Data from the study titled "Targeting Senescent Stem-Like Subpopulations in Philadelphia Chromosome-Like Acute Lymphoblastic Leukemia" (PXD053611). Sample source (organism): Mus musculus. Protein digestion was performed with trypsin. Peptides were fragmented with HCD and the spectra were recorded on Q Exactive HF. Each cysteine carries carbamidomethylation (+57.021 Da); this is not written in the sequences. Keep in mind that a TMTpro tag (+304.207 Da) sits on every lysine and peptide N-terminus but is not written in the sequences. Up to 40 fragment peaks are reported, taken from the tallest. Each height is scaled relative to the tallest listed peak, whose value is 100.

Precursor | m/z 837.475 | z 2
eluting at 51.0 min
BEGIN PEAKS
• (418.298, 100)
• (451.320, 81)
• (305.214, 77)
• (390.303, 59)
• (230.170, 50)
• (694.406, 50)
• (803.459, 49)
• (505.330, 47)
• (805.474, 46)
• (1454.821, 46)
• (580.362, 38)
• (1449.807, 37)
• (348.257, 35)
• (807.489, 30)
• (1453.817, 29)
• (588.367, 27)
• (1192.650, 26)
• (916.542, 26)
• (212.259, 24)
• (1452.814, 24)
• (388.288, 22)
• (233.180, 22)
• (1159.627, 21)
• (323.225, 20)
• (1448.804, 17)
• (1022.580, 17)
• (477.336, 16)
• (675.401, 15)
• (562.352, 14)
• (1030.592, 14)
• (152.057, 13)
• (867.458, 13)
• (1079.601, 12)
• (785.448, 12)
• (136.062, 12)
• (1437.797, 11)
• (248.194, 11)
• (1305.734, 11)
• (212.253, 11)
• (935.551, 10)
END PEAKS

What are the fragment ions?
451.320 is y1 +K, 580.362 is y2 +E, 694.406 is y3 +N, 807.489 is y4 +L, 935.551 is y5 +Q, 1022.580 is y6 +S, 418.298 is b1 +L, 505.330 is b2 +S, 867.458 is b5 +M[Oxidation]SQ, 562.352 is y2-H2O, 1192.650 is y8-CH4SO, 588.367 is b3-CH4SO, 675.401 is b4-CH4SO, 803.459 is b5-CH4SO, 916.542 is b6-CH4SO, 1030.592 is b7-CH4SO, 1159.627 is b8-CH4SO, 390.303 is a1, 477.336 is a2, 805.474 is parent-CH4SO^2+, 305.214 is intact tag

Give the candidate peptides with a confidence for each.
LSM[Oxidation]SQLNEK
Assignment confidence: 99%
Other candidates: -

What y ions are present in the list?
y1, y2, y3, y4, y5 and y6.

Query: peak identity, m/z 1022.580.
That's y6 at m/z 1022.580, in other words the last 6 residues (SQLNEK), charge 1+.

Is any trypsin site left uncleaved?
Missed cleavages: none.